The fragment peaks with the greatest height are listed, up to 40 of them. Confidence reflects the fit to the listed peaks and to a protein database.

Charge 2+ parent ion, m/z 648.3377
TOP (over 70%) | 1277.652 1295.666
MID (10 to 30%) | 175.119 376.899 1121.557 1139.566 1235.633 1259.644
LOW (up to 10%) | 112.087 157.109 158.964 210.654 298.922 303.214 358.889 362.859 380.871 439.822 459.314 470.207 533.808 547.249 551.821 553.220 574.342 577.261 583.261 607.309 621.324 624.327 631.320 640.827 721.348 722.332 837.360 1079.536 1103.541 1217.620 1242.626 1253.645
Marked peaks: 175.119 (y1 +R), 459.314 (y3 +KR), 574.342 (y4 +D), 607.309 (b6), 722.332 (b7 +D), 837.360 (b8 +D), 1121.557 (b10 +KR), 157.109 (y1-H2O), 1103.541 (b10-H2O), 1295.666 (prec), 112.087 (Imm-R-NH3)
Top hit: LAASIEDDKRR + a sodium ion in place of a proton (+21.982 Da) (site open), low, 40%

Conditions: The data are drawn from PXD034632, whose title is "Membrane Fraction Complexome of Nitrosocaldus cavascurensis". The sample analysed here came from Candidatus Nitrosocaldus cavascurensis. Recorded for this sample: material: cell membrane fraction; medium: freshwater medium with 1 mM ammonium chloride and 1 mM pyruvate; setting: bioreactor batch culture at 68 °C, pH 7.0; extract: n-dodecyl-beta-D-maltoside solubilized membrane proteins, blue-native PAGE gel bands. The protease here was trypsin. The instrument in this experiment was Q Exactive HF. Multiply charged fragments may be listed at their singly charged m/z, since the data were charge-deconvoluted.